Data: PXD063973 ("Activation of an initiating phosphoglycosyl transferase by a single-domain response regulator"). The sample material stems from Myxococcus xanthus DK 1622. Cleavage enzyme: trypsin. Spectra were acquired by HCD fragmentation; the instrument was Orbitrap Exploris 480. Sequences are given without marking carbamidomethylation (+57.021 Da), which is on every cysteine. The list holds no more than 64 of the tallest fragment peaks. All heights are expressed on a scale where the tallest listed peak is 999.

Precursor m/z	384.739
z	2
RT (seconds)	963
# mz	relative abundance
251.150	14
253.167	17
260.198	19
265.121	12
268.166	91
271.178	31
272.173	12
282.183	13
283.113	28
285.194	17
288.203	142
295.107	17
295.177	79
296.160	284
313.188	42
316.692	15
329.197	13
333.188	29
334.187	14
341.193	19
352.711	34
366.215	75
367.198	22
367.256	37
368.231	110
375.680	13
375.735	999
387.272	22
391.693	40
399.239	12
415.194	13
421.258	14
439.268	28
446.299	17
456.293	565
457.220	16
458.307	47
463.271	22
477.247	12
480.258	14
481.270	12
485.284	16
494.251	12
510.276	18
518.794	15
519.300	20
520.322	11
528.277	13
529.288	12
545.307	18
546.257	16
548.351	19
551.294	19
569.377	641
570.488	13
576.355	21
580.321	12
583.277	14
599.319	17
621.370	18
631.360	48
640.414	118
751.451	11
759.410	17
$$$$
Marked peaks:
* 271.178 = y2-NH3+
* 282.183 = internal LAP
* 285.194 = y5++
* 288.203 = y2+
* 295.177 = b3-H2O+
* 296.160 = b3-NH3+
* 313.188 = b3+
* 366.215 = b4-H2O+
* 367.198 = b4-NH3+
* 368.231 = y3-NH3+
* 375.735 = precursor-H2O++
* 439.268 = y4-NH3+
* 456.293 = y4+
* 463.271 = b5-H2O+
* 569.377 = y5+
* 576.355 = b6-H2O+
* 640.414 = y6+
Leading candidate: QALAPLR, 90%
Molecular formula: C34H61N11O9
Monoisotopic mass: 767.4654 Da
Measured neutral mass: 767.463 Da
Order taken from the database: A4-P5, L6-R7